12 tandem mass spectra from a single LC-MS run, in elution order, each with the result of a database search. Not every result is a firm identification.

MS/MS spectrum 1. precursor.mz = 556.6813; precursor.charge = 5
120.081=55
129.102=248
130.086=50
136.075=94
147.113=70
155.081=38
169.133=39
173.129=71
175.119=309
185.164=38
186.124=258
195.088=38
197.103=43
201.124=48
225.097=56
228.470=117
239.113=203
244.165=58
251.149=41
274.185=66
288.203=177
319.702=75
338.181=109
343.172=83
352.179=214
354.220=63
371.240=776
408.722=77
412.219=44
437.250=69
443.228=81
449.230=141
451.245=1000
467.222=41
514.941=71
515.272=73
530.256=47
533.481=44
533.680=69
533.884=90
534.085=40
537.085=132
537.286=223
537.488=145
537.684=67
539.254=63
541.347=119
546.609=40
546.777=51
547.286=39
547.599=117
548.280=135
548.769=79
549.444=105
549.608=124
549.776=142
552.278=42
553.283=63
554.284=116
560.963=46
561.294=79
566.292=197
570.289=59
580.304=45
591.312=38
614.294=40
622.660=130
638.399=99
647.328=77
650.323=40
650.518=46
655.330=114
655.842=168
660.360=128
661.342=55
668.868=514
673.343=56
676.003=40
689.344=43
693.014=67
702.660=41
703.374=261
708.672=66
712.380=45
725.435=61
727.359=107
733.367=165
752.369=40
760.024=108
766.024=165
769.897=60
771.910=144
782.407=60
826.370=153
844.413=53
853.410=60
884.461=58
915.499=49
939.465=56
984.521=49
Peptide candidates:
  HTVVEHLVSHHS[Phospho]PQRTESPGIPVR, probability 95%
Marked peaks: 175.119 (y1 +R) | 274.185 (y2 +V) | 371.240 (y3 +P) | 186.124 (y3++) | 541.347 (y5 +GI) | 638.399 (y6 +P) | 319.702 (y6++) | 725.435 (y7 +S) | 668.868 (y12++) | 752.369 (y13++ +S[Phospho]) | 547.599 (y14+++ +H) | 693.014 (y18+++) | 239.113 (b2 +HT) | 338.181 (b3 +V) | 437.250 (b4 +V) | 566.292 (b5 +E) | 352.179 (b6++ +H) | 408.722 (b7++ +L) | 915.499 (b8 +V) | 766.024 (b20+++) | 660.360 (y12-NH3++) | 703.374 (y13-H3PO4++) | 771.910 (y14-H3PO4++) | 548.280 (b5-H2O) | 343.172 (b6-H2O++) | 984.521 (b9-H2O) | 561.294 (b10-H2O++) | 673.343 (b12-H3PO4++) | 826.370 (b14-NH3++) | 537.085 (parent-H3PO4^5) | 553.283 (parent-NH3^5) | 155.081 (int. PG) | 173.129 (int. TV-CO) | 197.103 (int. SH-CO) | 201.124 (int. TV) | 225.097 (int. SH) | 251.149 (int. HL) | 537.286 (parent-H3PO4^5 isotope) | 537.488 (parent-H3PO4^5 2nd isotope)

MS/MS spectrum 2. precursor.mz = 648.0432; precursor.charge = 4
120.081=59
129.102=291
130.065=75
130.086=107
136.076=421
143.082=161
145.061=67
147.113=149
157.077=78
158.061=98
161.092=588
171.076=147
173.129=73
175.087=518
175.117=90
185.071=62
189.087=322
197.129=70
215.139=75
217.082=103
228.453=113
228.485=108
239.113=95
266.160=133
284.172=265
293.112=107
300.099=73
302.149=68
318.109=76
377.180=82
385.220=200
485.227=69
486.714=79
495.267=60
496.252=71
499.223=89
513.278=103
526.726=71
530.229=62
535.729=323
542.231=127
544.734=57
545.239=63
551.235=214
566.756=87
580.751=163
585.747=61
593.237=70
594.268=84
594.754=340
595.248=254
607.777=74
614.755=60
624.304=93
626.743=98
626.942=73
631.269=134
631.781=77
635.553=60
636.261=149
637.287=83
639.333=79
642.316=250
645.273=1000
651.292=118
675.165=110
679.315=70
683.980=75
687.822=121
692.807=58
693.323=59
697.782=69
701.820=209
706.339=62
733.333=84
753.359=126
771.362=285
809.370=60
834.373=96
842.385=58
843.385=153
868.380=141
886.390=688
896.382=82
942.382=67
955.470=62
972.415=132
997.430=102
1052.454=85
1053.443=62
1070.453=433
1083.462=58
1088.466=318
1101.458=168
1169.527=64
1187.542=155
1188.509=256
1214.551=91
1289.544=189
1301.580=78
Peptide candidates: no confident match

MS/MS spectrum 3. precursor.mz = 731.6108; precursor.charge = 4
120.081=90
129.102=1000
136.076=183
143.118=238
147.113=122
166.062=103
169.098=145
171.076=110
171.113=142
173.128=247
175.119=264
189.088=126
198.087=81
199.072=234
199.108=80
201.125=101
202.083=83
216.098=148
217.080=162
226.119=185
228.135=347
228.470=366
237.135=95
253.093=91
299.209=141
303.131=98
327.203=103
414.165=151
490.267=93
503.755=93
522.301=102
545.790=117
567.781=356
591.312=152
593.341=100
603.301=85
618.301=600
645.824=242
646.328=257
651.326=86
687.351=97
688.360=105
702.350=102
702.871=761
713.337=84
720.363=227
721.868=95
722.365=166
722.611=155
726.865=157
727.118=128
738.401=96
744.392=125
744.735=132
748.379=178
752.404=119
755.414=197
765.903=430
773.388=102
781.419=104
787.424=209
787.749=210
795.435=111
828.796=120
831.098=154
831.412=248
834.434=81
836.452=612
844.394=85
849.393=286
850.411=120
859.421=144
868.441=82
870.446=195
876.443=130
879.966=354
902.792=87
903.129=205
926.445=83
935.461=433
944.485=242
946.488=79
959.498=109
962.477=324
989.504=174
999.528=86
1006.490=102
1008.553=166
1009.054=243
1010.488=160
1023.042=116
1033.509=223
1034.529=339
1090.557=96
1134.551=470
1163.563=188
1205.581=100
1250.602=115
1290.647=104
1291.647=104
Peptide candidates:
  ESSQMESVKEEKPTEIKLEETSVER picked at isotope +1, probability 99%
Marked peaks: 175.119 (y1 +R) | 490.267 (y4 +SVE) | 591.312 (y5 +T) | 720.363 (y6 +E) | 849.393 (y7 +E) | 962.477 (y8 +L) | 1090.557 (y9 +K) | 545.790 (y9++) | 765.903 (y13++) | 1023.042 (y17++) | 744.392 (y19+++ +SV) | 787.424 (y20+++ +E) | 831.098 (y21+++ +M) | 902.792 (y23+++ +SQ) | 217.080 (b2 +ES) | 702.350 (y6-H2O) | 944.485 (y8-H2O) | 199.072 (b2-H2O) | 414.165 (b4-H2O) | 189.088 (a2) | 726.865 (parent-H2O++++) | 727.118 (parent-NH3++++) | 303.131 (int. SSQ) | 327.203 (int. KPT) | 903.129 (y23+++ isotope)

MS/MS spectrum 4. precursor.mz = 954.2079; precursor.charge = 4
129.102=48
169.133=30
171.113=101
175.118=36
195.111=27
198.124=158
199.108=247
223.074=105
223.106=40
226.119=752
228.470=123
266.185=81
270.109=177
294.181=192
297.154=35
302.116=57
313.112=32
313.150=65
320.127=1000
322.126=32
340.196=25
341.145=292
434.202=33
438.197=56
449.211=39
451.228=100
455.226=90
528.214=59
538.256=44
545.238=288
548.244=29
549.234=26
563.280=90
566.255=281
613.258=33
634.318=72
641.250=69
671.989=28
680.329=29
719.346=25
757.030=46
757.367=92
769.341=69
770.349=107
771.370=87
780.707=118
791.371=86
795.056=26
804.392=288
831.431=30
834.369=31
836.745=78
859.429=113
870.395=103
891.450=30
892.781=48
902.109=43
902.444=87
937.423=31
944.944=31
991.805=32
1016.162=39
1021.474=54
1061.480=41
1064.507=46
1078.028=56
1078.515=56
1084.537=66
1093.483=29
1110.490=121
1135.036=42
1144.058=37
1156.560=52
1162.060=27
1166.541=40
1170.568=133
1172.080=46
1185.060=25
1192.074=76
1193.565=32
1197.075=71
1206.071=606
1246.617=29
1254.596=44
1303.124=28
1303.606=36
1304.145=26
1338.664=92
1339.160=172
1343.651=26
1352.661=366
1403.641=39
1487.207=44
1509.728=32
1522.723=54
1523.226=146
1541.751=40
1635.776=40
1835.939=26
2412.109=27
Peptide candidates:
  LCSVHCKT[Dehydrated]PAQLAGHM[Oxidation]QTHLGGAAPPVPGDAPQPQPTC, probability 25%
Marked peaks: 223.074 (y2 +TC) | 320.127 (y3 +P) | 545.238 (y5 +PQ) | 770.349 (y7 +PQ) | 1110.490 (y11) | 1403.641 (y14 +PPV) | 771.370 (b7) | 902.444 (b17++) | 1021.474 (b19++ +TH) | 1078.028 (b20++ +L) | 1135.036 (b22++ +GG) | 757.030 (b22+++) | 1170.568 (b23++ +A) | 780.707 (b23+++) | 1206.071 (b24++ +A) | 804.392 (b24+++) | 1254.596 (b25++ +P) | 836.745 (b25+++) | 1303.124 (b26++ +P) | 1352.661 (b27++ +V) | 902.109 (b27+++) | 1487.207 (b30++ +PGD) | 991.805 (b30+++) | 1522.723 (b31++ +A) | 302.116 (y3-H2O) | 528.214 (y5-NH3) | 1093.483 (y11-NH3) | 1246.617 (b12-NH3) | 1162.060 (b23-NH3++) | 1197.075 (b24-H2O++) | 1343.651 (b27-H2O++) | 171.113 (int. LG) | 195.111 (int. PP) | 198.124 (int. PQ-CO) | 199.108 (int. PT) | 226.119 (int. PQ) | 270.109 (int. PGD) | 294.181 (int. PPV) | 297.154 (int. PAQ) | 341.145 (int. PGDA) | 438.197 (int. PGDAP) | 451.228 (int. PQPQ) | 563.280 (int. PPVPGD) | 566.255 (int. PGDAPQ) | 757.367 (b22+++ isotope) | 1523.226 (b31++ isotope)

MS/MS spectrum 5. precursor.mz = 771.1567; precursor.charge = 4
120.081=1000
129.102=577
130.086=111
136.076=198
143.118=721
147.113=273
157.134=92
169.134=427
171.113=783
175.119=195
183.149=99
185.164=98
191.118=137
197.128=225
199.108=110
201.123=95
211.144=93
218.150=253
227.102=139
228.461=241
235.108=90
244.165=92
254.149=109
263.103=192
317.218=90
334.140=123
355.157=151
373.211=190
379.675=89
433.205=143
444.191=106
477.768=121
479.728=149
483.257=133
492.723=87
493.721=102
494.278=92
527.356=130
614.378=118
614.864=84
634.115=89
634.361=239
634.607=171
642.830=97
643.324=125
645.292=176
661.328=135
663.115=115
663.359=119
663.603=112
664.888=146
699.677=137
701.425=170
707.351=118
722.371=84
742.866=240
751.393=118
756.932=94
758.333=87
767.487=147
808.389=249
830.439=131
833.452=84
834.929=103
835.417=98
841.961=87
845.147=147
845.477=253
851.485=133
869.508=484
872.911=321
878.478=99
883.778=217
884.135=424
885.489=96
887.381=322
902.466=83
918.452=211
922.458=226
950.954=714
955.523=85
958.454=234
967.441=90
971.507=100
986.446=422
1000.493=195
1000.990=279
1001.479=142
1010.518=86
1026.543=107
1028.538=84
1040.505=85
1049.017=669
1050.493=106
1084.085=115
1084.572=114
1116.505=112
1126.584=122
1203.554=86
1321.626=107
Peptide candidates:
  VAFDPEQKPLHGVLKTPTSS[Phospho]PASSPLVAK, probability 60%
  VAFDPEQKPLHGVLKTPTS[Phospho]SPASSPLVAK, probability 15%
  VAFDPEQKPLHGVLKTPT[Phospho]SSPASSPLVAK, probability 5%
  VAFDPEQKPLHGVLKT[Phospho]PTSSPASSPLVAK, probability 5%
The doubt is over which residue is modified.
Marked peaks (top candidate): 147.113 (y1 +K) | 218.150 (y2 +A) | 317.218 (y3 +V) | 527.356 (y5 +PL) | 614.378 (y6 +S) | 701.425 (y7 +S) | 869.508 (y9 +PA) | 1321.626 (y13) | 661.328 (y13++) | 1084.085 (y21++) | 171.113 (b2 +VA) | 433.205 (b4 +FD) | 922.458 (b26+++) | 129.102 (y1-H2O) | 130.086 (y1-NH3) | 201.123 (y2-NH3) | 851.485 (y9-H2O) | 1026.543 (y20-H2O++) | 971.507 (b18-NH3++) | 143.118 (a2) | 334.140 (int. AFD) | 483.257 (int. PEQK) | 120.081 (imm(F))

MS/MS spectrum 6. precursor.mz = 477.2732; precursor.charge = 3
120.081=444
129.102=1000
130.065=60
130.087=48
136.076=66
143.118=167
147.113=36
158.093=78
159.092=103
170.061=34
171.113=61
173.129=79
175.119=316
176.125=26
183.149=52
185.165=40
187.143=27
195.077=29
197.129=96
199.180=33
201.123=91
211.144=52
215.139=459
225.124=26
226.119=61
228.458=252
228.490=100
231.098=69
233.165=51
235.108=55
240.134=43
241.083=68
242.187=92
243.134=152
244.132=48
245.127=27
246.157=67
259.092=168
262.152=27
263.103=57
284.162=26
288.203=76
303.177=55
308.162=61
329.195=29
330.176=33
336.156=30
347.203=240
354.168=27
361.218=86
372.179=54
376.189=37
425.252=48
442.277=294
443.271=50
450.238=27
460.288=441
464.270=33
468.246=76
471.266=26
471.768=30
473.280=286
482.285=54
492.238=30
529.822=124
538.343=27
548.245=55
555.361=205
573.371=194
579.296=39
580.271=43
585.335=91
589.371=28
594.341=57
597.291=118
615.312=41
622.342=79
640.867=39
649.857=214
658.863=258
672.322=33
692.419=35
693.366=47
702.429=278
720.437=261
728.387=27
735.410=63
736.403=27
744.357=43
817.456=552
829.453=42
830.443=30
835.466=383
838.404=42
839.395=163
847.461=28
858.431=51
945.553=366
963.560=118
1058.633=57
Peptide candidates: not identified

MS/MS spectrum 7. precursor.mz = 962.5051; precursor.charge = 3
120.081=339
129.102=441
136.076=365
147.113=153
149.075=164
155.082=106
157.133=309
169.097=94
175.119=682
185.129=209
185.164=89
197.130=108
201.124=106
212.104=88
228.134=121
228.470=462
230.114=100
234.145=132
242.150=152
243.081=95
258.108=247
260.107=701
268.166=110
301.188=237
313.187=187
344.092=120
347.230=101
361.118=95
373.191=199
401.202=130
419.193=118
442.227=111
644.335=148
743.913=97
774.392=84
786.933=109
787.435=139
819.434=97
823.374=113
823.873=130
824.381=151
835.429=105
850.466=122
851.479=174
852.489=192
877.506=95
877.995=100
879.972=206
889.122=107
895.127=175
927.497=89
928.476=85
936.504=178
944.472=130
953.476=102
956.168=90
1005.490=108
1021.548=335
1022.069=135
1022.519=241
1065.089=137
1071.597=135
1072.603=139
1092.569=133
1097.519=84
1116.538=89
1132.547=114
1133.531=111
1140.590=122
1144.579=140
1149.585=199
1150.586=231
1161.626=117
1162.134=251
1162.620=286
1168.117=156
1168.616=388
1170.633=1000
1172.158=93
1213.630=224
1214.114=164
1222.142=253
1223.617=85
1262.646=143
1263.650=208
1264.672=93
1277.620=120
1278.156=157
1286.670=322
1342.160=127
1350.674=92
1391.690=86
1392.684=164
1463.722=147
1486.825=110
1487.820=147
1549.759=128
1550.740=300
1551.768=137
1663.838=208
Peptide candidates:
  ALQECPNSGILWSEAIFLEARPQRR picked at isotope +1, probability 90%
Marked peaks: 175.119 (y1 +R) | 786.933 (y13++) | 879.972 (y14++ +W) | 936.504 (y15++ +L) | 1065.089 (y18++ +SGI) | 1170.633 (y20++ +PN) | 1222.142 (y21++ +C) | 1286.670 (y22++ +E) | 1350.674 (y23++ +Q) | 185.129 (b2 +AL) | 313.187 (b3 +Q) | 442.227 (b4 +E) | 1213.630 (b22++) | 1277.620 (b23++ +Q) | 927.497 (y15-H2O++) | 1161.626 (y20-H2O++) | 1162.134 (y20-NH3++) | 1278.156 (y22-NH3++) | 1342.160 (y23-NH3++) | 157.133 (a2) | 956.168 (parent-H2O+++) | 361.118 (int. QEC) | 401.202 (int. SEAI) | 120.081 (imm(F)) | 787.435 (y13++ isotope)

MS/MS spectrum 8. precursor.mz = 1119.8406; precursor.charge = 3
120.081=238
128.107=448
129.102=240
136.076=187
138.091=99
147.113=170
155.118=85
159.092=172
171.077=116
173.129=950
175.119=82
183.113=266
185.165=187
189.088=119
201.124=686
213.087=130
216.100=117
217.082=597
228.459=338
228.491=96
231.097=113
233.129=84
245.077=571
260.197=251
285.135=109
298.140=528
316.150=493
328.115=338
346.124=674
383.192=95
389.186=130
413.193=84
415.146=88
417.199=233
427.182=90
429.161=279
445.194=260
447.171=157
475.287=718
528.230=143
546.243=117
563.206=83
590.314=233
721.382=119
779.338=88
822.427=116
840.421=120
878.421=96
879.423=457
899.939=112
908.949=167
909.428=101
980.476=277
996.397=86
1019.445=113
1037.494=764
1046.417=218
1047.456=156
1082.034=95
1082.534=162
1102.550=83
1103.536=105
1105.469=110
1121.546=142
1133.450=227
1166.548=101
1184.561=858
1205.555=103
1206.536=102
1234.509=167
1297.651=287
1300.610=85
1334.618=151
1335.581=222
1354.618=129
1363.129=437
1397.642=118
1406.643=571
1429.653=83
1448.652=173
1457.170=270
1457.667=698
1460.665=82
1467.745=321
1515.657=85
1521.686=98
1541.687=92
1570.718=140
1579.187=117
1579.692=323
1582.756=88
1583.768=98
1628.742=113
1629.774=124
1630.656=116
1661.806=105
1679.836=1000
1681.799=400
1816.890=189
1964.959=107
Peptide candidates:
  VTDETSGCS[Dehydrated]LTCAQFH[Oxidation]PDGLIFGTGTMDSQIK, probability 40%
Marked peaks: 147.113 (y1 +K) | 260.197 (y2 +I) | 475.287 (y4 +SQ) | 590.314 (y5 +D) | 879.423 (y8 +GTM) | 980.476 (y9 +T) | 1037.494 (y10 +G) | 1184.561 (y11 +F) | 1297.651 (y12 +I) | 1467.745 (y14 +GL) | 1679.836 (y16 +PD) | 840.421 (y16++) | 1334.618 (y25++) | 1363.129 (y26++ +G) | 1406.643 (y27++ +S) | 1457.170 (y28++ +T) | 1521.686 (y29++ +E) | 1579.187 (y30++ +D) | 201.124 (b2 +VT) | 316.150 (b3 +D) | 445.194 (b4 +E) | 546.243 (b5 +T) | 129.102 (y1-H2O) | 1166.548 (y11-H2O) | 1661.806 (y16-H2O) | 1354.618 (y26-NH3++) | 1397.642 (y27-H2O++) | 1448.652 (y28-NH3++) | 183.113 (b2-H2O) | 298.140 (b3-H2O) | 427.182 (b4-H2O) | 528.230 (b5-H2O) | 173.129 (a2) | 417.199 (a4) | 171.077 (int. TS-H2O) | 189.088 (int. TS) | 213.087 (int. PD) | 216.100 (int. SQ) | 217.082 (int. TD) | 231.097 (int. ET) | 245.077 (int. DE) | 328.115 (int. TDE-H2O) | 346.124 (int. TDE) | 383.192 (int. PDGL) | 389.186 (int. LTCA) | 447.171 (int. TDET) | 120.081 (imm(F)) | 1457.667 (y28++ isotope) | 1579.692 (y30++ isotope)

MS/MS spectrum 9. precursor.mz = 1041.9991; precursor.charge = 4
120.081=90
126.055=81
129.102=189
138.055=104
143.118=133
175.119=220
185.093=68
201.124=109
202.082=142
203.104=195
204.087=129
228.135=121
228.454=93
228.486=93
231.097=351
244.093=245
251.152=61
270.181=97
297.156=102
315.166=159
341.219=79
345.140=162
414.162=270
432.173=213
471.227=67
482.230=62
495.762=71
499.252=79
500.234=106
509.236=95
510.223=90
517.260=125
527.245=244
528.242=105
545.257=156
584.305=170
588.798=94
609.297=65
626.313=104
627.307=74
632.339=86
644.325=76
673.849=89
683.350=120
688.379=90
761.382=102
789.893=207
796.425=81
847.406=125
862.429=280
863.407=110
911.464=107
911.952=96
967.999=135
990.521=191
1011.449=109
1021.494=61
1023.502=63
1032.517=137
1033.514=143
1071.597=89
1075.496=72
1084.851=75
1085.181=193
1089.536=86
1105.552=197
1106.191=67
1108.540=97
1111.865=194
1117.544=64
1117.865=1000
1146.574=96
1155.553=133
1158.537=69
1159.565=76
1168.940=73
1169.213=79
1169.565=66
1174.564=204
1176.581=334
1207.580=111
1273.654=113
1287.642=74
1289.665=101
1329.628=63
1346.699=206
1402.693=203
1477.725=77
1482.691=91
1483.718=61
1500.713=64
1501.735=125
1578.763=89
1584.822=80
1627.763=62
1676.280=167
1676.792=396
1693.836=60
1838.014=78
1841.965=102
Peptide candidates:
  TENSLVGLP[Oxidation]S[Dehydrated]CVDEVTECNLELKDTMGIADKTENTLER, probability 40%
Marked peaks: 175.119 (y1 +R) | 632.339 (y5) | 761.382 (y6 +E) | 862.429 (y7 +T) | 990.521 (y8 +K) | 495.762 (y8++) | 1105.552 (y9 +D) | 1176.581 (y10 +A) | 588.798 (y10++) | 1289.665 (y11 +I) | 1346.699 (y12 +G) | 673.849 (y12++) | 1477.725 (y13 +M) | 1578.763 (y14 +T) | 789.893 (y14++) | 847.406 (y15++ +D) | 911.464 (y16++ +K) | 967.999 (y17++ +L) | 1032.517 (y18++ +E) | 1676.280 (y30++) | 1117.865 (y30+++) | 1155.553 (y31+++ +L) | 1174.564 (y32+++ +G) | 1207.580 (y33+++ +V) | 231.097 (b2 +TE) | 345.140 (b3 +N) | 432.173 (b4 +S) | 545.257 (b5 +L) | 644.325 (b6 +V) | 1159.565 (y10-NH3) | 1676.792 (y15-NH3) | 1023.502 (y18-H2O++) | 414.162 (b4-H2O) | 527.245 (b5-H2O) | 626.313 (b6-H2O) | 627.307 (b6-NH3) | 796.425 (b8-H2O) | 203.104 (a2) | 517.260 (a5) | 201.124 (int. SL) | 202.082 (int. NS) | 228.135 (int. NL) | 244.093 (int. EN) | 270.181 (int. LVG) | 297.156 (int. NSL-H2O) | 315.166 (int. NSL)

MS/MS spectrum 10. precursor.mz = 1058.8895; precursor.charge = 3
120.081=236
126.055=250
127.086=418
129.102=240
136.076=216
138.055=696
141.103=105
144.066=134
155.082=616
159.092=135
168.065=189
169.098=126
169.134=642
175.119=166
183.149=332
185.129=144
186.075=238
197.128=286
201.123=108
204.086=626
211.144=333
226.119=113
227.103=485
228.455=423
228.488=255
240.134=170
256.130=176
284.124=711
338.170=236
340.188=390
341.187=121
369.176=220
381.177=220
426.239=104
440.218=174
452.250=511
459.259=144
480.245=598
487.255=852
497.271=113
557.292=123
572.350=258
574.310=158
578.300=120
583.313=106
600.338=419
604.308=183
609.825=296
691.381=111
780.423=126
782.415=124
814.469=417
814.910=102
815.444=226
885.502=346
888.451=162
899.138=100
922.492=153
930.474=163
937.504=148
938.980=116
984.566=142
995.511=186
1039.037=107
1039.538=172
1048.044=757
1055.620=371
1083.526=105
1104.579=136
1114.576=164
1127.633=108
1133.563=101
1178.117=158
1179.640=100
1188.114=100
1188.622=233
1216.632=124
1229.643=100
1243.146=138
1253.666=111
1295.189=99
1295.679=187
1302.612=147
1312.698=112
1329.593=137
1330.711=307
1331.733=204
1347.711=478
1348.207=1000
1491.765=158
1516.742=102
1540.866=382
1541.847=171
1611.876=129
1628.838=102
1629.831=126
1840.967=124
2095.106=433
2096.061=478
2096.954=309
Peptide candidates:
  GPEPVPLEFIPAQGLLGRPGELCAQHFTLS picked at isotope +1, probability 90%
Marked peaks: 604.308 (y5) | 1302.612 (y12) | 1628.838 (y15 +LGR) | 814.910 (y15++) | 1048.044 (y20++) | 1104.579 (y21++ +I) | 1178.117 (y22++ +F) | 1347.711 (y25++ +PLE) | 155.082 (b2 +GP) | 284.124 (b3 +E) | 381.177 (b4 +P) | 480.245 (b5 +V) | 201.123 (y2-H2O) | 1039.037 (y20-H2O++) | 1039.538 (y20-NH3++) | 1229.643 (b12-H2O) | 127.086 (a2) | 256.130 (a3) | 452.250 (a5) | 340.188 (int. PLE) | 487.255 (int. PLEF) | 600.338 (int. PLEFI) | 120.081 (imm(F)) | 1348.207 (y25++ isotope) | 1629.831 (y15 isotope)

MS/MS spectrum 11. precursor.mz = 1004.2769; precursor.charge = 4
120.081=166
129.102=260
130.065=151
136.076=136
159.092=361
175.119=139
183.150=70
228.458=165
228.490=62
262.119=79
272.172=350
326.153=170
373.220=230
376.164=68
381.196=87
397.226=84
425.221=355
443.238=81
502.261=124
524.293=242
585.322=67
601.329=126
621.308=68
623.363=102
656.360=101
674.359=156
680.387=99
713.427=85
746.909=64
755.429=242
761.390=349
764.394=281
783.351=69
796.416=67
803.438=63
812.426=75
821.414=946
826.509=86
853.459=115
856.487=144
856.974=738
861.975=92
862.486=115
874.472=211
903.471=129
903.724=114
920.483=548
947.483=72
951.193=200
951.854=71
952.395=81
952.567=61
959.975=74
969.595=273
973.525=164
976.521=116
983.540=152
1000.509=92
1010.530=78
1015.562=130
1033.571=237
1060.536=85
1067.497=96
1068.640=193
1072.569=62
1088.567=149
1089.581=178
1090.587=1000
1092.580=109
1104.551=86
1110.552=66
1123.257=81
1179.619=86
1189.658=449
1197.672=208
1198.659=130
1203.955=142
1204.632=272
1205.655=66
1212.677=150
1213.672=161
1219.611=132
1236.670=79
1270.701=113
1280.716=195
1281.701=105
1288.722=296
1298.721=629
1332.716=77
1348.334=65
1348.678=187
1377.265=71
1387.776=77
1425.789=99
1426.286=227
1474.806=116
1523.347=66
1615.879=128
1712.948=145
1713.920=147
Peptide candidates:
  FNNPYFWPPPPTMPSQLDNLVLINKIKEQLMAEK picked at isotope +1, probability 75%
Marked peaks: 976.521 (y8) | 1212.677 (y21++) | 1377.265 (y24++ +PTM) | 1425.789 (y25++ +P) | 1015.562 (y27+++ +PP) | 1615.879 (y28++ +W) | 262.119 (b2 +FN) | 376.164 (b3 +N) | 783.351 (b6 +PYF) | 129.102 (y1-H2O) | 1072.569 (y9-NH3) | 952.395 (b7-NH3) | 120.081 (imm(F)) | 136.076 (imm(Y)) | 159.092 (imm(W)) | 1426.286 (y25++ isotope)

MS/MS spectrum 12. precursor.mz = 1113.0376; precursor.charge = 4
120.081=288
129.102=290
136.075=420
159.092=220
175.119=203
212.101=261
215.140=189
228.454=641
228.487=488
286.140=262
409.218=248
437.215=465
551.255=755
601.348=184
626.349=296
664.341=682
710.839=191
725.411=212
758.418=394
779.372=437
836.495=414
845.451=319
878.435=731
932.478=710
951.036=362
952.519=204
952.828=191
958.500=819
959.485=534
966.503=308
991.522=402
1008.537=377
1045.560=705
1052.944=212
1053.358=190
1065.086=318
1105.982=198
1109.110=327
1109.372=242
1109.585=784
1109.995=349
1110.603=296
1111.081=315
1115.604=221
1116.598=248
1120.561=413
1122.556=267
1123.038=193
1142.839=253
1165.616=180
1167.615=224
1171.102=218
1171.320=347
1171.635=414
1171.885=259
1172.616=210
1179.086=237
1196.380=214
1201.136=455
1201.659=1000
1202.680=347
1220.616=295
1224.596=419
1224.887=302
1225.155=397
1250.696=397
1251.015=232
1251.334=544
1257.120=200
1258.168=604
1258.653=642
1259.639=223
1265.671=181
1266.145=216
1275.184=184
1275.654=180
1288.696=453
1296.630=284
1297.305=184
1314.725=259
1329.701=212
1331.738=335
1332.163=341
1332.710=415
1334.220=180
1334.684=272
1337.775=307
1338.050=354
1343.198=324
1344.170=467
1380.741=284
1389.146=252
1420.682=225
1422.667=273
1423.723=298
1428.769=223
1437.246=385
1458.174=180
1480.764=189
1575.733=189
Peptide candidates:
  EIAQLAVSWQATAYASEDGVLTEAMMDTRVQDAVQQHQQK picked at isotope +2, probability 55%
Marked peaks: 966.503 (y8) | 1179.086 (y20++) | 1257.120 (y22++ +GV) | 1422.667 (y25++ +SED) | 1458.174 (y26++ +A) | 626.349 (b6) | 725.411 (b7 +V) | 129.102 (y1-H2O) | 779.372 (y6-NH3) | 878.435 (y7-NH3) | 215.140 (a2) | 136.075 (imm(Y)) | 159.092 (imm(W))

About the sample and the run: This sample is of Homo sapiens origin. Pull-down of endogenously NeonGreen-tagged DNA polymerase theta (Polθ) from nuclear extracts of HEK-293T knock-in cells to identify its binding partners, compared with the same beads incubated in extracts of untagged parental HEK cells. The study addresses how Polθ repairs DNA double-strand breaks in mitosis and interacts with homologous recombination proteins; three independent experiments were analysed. Nuclear extracts (5 mg) immunoprecipitated with mNeonGreen-Trap magnetic agarose beads, on-bead trypsin/LysC digestion, C18 StageTip desalting; label-free nanoLC-MS/MS on Orbitrap Exploris 480. Sample details: strain: HEK-293T; material: nuclear extract; extract: mNeonGreen-Trap immunoprecipitation. Digestion of the proteins employed trypsin. Instrument: Orbitrap Exploris 480, HCD.